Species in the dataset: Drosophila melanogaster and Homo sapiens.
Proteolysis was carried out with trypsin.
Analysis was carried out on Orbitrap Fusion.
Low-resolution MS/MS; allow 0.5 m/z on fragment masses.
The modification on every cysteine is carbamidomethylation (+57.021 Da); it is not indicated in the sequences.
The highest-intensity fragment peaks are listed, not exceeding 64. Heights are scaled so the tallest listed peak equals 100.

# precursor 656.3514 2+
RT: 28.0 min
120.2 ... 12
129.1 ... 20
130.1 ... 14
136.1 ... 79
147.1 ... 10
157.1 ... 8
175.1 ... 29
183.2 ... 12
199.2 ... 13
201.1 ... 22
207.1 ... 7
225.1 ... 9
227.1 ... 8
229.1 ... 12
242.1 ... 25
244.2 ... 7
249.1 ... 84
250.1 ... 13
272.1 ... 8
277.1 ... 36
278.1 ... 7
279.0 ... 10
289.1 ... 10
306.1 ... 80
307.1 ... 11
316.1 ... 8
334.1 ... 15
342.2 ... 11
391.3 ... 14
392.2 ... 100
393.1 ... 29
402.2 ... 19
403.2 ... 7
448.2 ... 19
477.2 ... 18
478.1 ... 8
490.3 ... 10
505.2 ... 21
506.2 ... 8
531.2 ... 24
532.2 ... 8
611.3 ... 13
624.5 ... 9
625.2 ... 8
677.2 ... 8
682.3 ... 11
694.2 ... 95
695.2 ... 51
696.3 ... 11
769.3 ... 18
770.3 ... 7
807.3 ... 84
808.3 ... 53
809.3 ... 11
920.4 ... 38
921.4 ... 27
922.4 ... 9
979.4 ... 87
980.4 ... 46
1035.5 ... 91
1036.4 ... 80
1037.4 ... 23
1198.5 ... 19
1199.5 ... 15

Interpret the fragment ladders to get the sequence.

The precursor is at m/z 656.3514, its charge is 2+, and its neutral mass is 1310.688 Da.

y ions in order from the C-terminus, measured from water plus a proton (19.018):
y1 175.1: +156.1 = R
y2 289.1: +114.0 = N
y3 402.2: +113.1 = L/I
y4 531.2: +129.0 = E
y5 694.2: +163.0 = Y
y6 807.3: +113.1 = L/I
y7 920.4: +113.1 = L/I
y8 1035.5: +115.1 = D
y9 1198.5: +163.0 = Y
Gap from the last y ion to MH+: 113.2 = L/I

Take a proton (1.007) as the start and read the b series from the N-terminus:
b2 277.1: +276.1 = a gap (could be E + F, or E + M(+15.99), or L/I + Y, in either order)
b3 392.2: +115.1 = D
b4 505.2: +113.0 = L/I

The sequence assigned to this spectrum is IYDIIYELNR, and its computed mass is 1310.687 Da. The mass differences alone cannot distinguish L from I.

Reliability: 99%
Ions assigned: 136.1: immonium Y, 157.1: y1-H2O+, 175.1: y1+, 249.1: a2+, 272.1: y2-NH3+, 277.1: b2+, 289.1: y2+, 392.2: b3+, 393.1: b3+ isotope, 402.2: y3+, 403.2: y3+ isotope, 477.2: a4+, 505.2: b4+, 506.2: b4+ isotope, 531.2: y4+, 532.2: y4+ isotope, 677.2: y5-NH3+, 694.2: y5+, 695.2: y5+ isotope, 807.3: y6+, 808.3: y6+ isotope, 920.4: y7+, 921.4: y7+ isotope, 1035.5: y8+, 1198.5: y9+, 1199.5: y9+ isotope